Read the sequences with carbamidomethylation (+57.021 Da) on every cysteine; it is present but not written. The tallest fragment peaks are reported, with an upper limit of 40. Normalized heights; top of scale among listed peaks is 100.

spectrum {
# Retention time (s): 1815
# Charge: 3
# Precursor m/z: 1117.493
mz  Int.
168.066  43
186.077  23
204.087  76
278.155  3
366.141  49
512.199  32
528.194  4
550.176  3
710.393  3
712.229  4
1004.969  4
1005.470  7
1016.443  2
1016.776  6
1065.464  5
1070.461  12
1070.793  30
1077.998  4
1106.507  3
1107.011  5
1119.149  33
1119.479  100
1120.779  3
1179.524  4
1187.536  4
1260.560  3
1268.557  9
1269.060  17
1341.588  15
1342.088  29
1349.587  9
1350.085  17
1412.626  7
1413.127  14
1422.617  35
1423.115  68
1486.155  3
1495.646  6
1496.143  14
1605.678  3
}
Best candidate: no reliable match
Precursor neutral mass: 3349.457 Da

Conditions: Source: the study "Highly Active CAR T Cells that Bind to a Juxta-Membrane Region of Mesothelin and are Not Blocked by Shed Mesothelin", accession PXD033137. The analysed material came from Homo sapiens. The proteins underwent trypsin digestion. Source instrument: Orbitrap Fusion.